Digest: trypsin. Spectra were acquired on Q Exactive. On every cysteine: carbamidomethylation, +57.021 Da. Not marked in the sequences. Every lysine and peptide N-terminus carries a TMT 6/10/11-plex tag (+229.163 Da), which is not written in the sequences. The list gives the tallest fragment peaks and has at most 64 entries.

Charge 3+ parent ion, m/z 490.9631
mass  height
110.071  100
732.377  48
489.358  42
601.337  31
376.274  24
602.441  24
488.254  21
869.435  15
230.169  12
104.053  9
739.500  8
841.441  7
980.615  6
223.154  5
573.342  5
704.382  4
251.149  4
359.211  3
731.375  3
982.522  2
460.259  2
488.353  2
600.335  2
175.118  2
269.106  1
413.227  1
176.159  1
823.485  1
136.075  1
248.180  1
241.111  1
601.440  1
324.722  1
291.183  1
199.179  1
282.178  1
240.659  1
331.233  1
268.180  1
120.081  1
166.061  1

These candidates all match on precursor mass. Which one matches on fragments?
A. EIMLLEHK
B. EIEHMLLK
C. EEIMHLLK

C, EEIMHLLK. Count the b and y ions that match: 2 for A, 7 for B and 10 for C.

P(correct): 99%
Marked peaks:
- imm(M), 104.053
- imm(H), 110.071
- internal HL-CO, 223.154
- tag ion, 230.169
- internal MH-CO, 241.111
- internal HL, 251.149
- internal MH, 269.106
- b1, 359.211
- y1, 376.274
- a2, 460.259
- b2, 488.254
- y2, 489.358
- a3, 573.342
- b3, 601.337
- y3, 602.441
- a4, 704.382
- b4, 732.377
- y4, 739.500
- a5, 841.441
- b5, 869.435
- b6, 982.522